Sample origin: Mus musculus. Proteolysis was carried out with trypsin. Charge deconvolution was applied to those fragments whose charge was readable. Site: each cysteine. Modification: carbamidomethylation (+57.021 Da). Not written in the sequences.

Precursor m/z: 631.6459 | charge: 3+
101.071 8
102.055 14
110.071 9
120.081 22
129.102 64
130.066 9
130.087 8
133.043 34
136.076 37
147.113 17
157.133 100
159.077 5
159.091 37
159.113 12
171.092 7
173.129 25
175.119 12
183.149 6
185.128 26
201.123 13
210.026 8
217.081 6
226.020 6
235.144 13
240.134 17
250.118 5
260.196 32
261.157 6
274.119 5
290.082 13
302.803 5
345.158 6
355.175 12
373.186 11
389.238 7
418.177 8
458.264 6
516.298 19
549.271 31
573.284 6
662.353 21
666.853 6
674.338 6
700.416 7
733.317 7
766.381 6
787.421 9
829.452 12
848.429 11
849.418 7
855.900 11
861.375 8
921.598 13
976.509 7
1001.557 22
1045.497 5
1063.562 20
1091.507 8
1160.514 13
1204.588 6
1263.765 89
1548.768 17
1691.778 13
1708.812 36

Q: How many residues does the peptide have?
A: Length: 15 residues.

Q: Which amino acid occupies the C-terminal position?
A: Leucine or isoleucine, symbol L/I.

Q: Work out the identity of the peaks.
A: imm. Q at 101.071 | imm. E at 102.055 | imm. C(cam) at 133.043 | a2 at 157.133 | imm. W at 159.091 | b2 at 185.128 | y2 at 260.196 | b3 at 345.158 | y3 at 389.238 | internal CEK at 418.177 | y4 at 549.271 | y5 at 662.353 | y10^2+ at 666.853 | y12-17^2+ at 766.381 | y6 at 848.429 | b9 at 1045.497 | y8 at 1091.507 | y9 at 1204.588 | y12 at 1548.768 | y13-17 at 1691.778 | y13 at 1708.812

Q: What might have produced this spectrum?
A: ALCSEKLDQWLCEKL
Confidence in the match: 0.99

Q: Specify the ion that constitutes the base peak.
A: The identity of the m/z 157.133 peak is a2: the first 2 residues (AL), charge 1+, minus CO.

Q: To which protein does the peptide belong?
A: Alpha-lactalbumin (LALBA, P00711, Bos taurus), residues 128 to 142.